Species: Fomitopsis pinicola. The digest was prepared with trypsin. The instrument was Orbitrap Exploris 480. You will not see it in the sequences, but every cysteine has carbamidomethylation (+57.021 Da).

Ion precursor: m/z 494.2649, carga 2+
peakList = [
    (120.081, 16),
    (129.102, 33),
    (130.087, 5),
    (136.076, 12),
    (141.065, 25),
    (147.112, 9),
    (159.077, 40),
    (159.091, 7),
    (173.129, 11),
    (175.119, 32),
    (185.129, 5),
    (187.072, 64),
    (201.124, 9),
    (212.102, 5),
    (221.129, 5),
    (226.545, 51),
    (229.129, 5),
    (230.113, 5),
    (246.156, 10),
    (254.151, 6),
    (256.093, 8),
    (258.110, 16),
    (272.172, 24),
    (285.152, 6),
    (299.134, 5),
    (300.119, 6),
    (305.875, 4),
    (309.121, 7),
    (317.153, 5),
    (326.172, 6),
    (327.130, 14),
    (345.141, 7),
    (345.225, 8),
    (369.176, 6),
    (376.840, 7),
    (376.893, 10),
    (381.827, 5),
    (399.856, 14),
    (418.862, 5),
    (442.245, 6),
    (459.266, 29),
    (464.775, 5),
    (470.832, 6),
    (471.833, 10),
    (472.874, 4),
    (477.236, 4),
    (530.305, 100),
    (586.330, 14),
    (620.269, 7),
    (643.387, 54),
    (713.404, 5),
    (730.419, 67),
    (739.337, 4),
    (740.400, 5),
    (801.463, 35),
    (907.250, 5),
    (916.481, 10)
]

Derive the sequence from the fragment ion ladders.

Precursor at m/z 494.2649 and 2+, hence neutral mass 986.515 Da.

y ladder from the C-terminus, baseline water + proton = 19.018:
y1 175.119: +156.101 = R
y2 246.156: +71.037 = A
y3 345.225: +99.069 = V
y4 459.266: +114.041 = N
y5 530.305: +71.039 = A
y6 643.387: +113.082 = L/I
y7 730.419: +87.032 = S
y8 801.463: +71.044 = A
y9 916.481: +115.018 = D
What remains between the final y ion and the whole peptide (MH+)? 71.04 = A

b ions read from the N-terminal end; the starting point is a proton (1.007):
b(n) 187.072: +186.065 = a gap that fits W, or A + D, or E + G (order open)
b(n) 258.110: +71.038 = A
b(n) 345.141: +87.031 = S

The spectrum is assigned to ADASLANVAR, calculated mass 986.515 Da. Caveat: nothing in these steps tells L from I.

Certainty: 99%
Assignments: 159.077 [a2], 173.129 [internal SL-CO], 175.119 [y1], 185.129 [internal LA], 187.072 [b2], 201.124 [internal SL], 229.129 [y2-NH3], 230.113 [a3], 246.156 [y2], 258.110 [b3], 327.130 [b4-H2O], 345.141 [b4], 345.225 [y3], 442.245 [y4-NH3], 459.266 [y4], 530.305 [y5], 643.387 [y6], 730.419 [y7], 801.463 [y8], 916.481 [y9]